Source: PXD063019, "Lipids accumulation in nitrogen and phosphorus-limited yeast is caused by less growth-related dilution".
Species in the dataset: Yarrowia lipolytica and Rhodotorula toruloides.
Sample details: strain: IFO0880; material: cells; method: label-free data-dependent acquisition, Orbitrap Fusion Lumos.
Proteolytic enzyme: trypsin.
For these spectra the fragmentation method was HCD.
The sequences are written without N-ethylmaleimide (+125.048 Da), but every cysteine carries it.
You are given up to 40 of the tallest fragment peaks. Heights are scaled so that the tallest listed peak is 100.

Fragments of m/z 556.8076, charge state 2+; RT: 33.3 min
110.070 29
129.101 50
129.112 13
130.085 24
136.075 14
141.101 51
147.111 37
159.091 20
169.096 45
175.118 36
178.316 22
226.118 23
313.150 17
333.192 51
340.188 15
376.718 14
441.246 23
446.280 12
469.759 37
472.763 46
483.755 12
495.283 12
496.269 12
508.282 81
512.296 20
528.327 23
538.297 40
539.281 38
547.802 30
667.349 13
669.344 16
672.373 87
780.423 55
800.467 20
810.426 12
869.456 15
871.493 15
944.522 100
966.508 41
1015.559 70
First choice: PAGSKPEIWK, firm
Chemical formula: C52H81N13O14 | Error: -1.7 ppm | Share of listed intensity explained: 75% | Backbone bonds with an ion: 9 of 9 | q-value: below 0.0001 | Precursor neutral mass: 1111.601 Da | Peptide ends: one end was not made by the enzyme
Peak assignments:
* 944.522 = y8
* 672.373 = y5
* 508.282 = y9 2+
* 1015.559 = y9
* 780.423 = b8
* 333.192 = y2
* 141.101 = a2
* 129.101 = y1-H2O
* 472.763 = y8 2+
* 169.096 = b2
* 966.508 = b9
* 538.297 = b6
* 147.111 = y1
* 547.802 = prec-H2O 2+
* 130.085 = y1-NH3
* 441.246 = b5
* 226.118 = b3
* 159.091 = Imm-W
* 800.467 = y6
* 313.150 = b4
* 340.188 = int. PEI
* 667.349 = b7
* 483.755 = b9 2+
* 446.280 = y3